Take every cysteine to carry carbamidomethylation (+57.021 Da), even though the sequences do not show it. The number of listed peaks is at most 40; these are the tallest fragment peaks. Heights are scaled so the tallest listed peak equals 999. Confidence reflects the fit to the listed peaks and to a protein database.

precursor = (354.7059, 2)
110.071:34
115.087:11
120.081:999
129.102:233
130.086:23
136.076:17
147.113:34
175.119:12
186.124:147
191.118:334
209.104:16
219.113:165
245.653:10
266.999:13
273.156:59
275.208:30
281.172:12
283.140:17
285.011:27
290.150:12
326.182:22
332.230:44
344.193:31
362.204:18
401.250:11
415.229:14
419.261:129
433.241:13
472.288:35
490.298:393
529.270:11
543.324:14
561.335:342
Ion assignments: no ion series assigned
Hits: no peptide assigned
Observed mass: 707.397 Da

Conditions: The protease here was trypsin. The mass spectrometer used was Orbitrap Exploris 480, with HCD as the fragmentation method.